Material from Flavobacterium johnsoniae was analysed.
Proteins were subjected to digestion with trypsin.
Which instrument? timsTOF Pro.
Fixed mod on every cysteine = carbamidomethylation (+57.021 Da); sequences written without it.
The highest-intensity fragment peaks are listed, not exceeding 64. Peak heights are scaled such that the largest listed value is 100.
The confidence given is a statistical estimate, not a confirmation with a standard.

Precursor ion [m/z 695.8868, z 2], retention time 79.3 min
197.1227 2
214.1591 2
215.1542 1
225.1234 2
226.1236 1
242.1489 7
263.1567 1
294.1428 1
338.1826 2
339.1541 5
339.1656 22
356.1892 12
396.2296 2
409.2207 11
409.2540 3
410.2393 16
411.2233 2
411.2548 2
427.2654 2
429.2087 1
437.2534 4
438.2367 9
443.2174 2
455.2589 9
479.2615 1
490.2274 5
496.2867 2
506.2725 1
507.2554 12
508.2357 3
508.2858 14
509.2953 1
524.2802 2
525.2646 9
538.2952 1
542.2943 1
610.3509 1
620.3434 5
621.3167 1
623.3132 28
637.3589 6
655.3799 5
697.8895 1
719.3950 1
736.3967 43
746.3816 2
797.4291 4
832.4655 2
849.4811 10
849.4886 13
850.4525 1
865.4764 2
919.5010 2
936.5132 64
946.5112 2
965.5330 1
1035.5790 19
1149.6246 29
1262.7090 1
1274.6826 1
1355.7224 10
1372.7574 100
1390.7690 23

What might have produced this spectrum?
* QLNVSILDVFSR (near certain)

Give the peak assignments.
409.2207: y3 +FSR; 508.2858: y4 +V; 623.3132: y5 +D; 736.3967: y6 +L; 849.4811: y7 +I; 936.5132: y8 +S; 1035.5790: y9 +V; 1149.6246: y10 +N; 1262.7090: y11 +L; 242.1489: b2 +QL; 356.1892: b3 +N; 455.2589: b4 +V; 542.2943: b5 +S; 655.3799: b6 +I; 509.2953: y9-H2O²⁺; 225.1234: b2-NH3; 338.1826: b3-H2O; 339.1656: b3-NH3; 437.2534: b4-H2O; 438.2367: b4-NH3; 524.2802: b5-H2O; 525.2646: b5-NH3; 637.3589: b6-H2O; 865.4764: b8-H2O; 965.5330: b9-NH3; 427.2654: a4; 1390.7690: prec

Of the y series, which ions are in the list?
y3, y4, y5, y6, y7, y8, y9, y10 and y11.

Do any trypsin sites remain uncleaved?
None present.